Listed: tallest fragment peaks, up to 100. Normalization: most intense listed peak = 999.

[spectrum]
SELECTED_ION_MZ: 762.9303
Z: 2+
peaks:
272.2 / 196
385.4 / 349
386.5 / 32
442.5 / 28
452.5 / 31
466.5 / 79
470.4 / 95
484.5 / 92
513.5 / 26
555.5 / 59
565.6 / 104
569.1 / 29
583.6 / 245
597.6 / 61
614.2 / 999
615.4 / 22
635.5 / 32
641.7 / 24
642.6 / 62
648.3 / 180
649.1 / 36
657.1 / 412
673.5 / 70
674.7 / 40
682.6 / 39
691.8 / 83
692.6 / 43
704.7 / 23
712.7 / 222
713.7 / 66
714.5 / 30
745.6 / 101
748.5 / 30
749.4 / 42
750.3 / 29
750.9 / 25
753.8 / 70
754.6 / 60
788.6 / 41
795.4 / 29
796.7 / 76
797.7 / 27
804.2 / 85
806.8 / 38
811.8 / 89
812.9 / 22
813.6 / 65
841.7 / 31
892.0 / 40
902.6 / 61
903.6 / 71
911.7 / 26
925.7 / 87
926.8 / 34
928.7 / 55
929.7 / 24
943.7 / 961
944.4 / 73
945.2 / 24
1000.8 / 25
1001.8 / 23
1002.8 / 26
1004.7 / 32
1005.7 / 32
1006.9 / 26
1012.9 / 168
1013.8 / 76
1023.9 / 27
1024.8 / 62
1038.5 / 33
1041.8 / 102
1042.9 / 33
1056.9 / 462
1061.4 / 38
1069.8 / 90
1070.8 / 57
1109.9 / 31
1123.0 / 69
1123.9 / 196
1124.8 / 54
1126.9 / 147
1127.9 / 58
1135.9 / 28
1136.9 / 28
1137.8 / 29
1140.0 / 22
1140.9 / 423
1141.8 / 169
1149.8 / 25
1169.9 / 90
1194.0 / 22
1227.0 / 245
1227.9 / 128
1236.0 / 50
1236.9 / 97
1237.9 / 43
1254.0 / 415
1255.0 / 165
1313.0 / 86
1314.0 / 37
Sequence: VLWNSNVDLVIPR (confidence 99%)
Mods: none | Formula: C70H113N19O19 | Error: +0.0 ppm | Explained intensity: 47% | Cleavages seen: 10 of 12 | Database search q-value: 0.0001
Peak identities: y2 272.2 | y3 385.4 | y3 M+1 386.5 | y4-H2O 466.5 | y4 484.5 | b4 513.5 | b5-NH3 583.6 | y5 597.6 | y11-H2O++ 648.3 | y11++ 657.1 | y6 712.7 | b7-NH3 796.7 | b7-NH3 M+1 797.7 | y7 811.8 | y7 M+1 812.9 | b7 813.6 | b8-NH3 911.7 | y8 925.7 | y8 M+1 926.8 | b8 928.7 | b8 M+1 929.7 | y9 1012.9 | b9-NH3 1024.8 | b9 1041.8 | b9 M+1 1042.9 | y10-NH3 1109.9 | b10-NH3 1123.9 | b10-NH3 M+1 1124.8 | y10 1126.9 | y10 M+1 1127.9 | b10 1140.9 | b10 M+1 1141.8 | b11-H2O 1236.0 | b11-NH3 1236.9 | b11-NH3 M+1 1237.9 | b11 1254.0 | b11 M+1 1255.0 | y11 1313.0 | y11 M+1 1314.0

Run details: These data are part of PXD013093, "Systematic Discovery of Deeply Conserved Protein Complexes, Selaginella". Species of origin: Selaginella moellendorffii. The sample: run type: fraction series; material: green tissue; extract: native protein extract, size exclusion chromatography; fraction: SEC fraction 26. The proteins were cleaved with trypsin. Source instrument: Orbitrap Fusion Lumos. Fragment tolerance: 0.5 m/z.